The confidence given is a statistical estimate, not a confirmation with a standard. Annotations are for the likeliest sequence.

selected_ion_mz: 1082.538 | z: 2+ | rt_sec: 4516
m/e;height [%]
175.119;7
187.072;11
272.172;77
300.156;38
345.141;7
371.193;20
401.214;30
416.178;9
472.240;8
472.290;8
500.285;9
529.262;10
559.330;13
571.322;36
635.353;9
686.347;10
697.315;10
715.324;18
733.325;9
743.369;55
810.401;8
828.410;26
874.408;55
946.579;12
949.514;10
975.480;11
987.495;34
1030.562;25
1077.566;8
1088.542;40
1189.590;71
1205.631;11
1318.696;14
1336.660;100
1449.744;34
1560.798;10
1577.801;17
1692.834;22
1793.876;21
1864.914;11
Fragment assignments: 175.119: y1 +R | 272.172: y2 +P | 401.214: y3 +E | 500.285: y4 +V | 571.322: y5 +A | 686.347: y6 +D | 743.369: y7 +G | 874.408: y8 +M | 987.495: y9 +L | 1088.542: y10 +T | 1189.590: y11 +T | 1336.660: y12 +F | 1449.744: y13 +L | 1577.801: y14 +Q | 1692.834: y15 +D | 1793.876: y16 +T | 1864.914: y17 +A | 187.072: b2 +DA | 300.156: b3 +I | 371.193: b4 +A | 472.240: b5 +T | 715.324: b7 +DQ | 828.410: b8 +L | 975.480: b9 +F | 697.315: b7-H2O | 810.401: b8-H2O | 345.141: int TDQ | 416.178: int ATDQ
First choice: DAIATDQLFTTLMGDAVEPR [0.99]
Calculated monoisotopic mass: 2163.0518 Da
Matched intensity: 85%
Cleavages seen: 18 of 19
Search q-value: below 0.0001
Taxon: Photorhabdus laumondii
Observed mass: 2163.061 Da
Order taken from the database: D1-A2

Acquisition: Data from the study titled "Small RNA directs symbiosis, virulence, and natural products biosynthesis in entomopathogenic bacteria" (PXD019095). The biological source of the sample is Photorhabdus laumondii. Peptides were generated by digestion with trypsin. MS/MS acquired on Q Exactive.